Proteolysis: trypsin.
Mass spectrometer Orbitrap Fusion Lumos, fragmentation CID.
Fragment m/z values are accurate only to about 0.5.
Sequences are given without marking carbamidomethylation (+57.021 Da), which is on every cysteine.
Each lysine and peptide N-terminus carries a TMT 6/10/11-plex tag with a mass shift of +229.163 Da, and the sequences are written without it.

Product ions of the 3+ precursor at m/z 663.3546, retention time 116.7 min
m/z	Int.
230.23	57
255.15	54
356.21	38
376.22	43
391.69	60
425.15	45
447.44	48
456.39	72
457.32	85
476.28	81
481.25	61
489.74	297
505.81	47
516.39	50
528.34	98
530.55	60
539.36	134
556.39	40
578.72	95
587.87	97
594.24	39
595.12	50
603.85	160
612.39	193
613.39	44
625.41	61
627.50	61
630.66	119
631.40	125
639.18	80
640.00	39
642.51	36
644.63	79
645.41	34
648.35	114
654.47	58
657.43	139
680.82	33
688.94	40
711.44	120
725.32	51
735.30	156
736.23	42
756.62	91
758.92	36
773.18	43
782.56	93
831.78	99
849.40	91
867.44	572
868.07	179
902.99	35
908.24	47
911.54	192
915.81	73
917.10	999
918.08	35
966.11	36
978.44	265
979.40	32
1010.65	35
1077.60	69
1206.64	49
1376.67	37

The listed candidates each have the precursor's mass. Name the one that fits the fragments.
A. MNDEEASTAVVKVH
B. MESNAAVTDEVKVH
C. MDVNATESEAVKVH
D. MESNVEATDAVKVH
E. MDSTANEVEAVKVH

E = MDSTANEVEAVKVH.

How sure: very strong, 99%
Peak identities: 255.15 [y2] | 356.21 [y4++] | 456.39 [y6++] | 476.28 [b2] | 489.74 [b7++] | 505.81 [y7++] | 539.36 [b8++] | 603.85 [b9++] | 612.39 [y3] | 613.39 [y3 iso1] | 627.50 [y9++] | 657.43 [precursor-H2O+++] | 688.94 [b11++] | 711.44 [y4] | 735.30 [b5] | 736.23 [b5 iso1] | 782.56 [y5] | 849.40 [b6] | 867.44 [b12++] | 911.54 [y6] | 917.10 [b13++] | 978.44 [b7] | 979.40 [b7 iso1] | 1010.65 [y7] | 1077.60 [b8] | 1206.64 [b9] | 1376.67 [b11]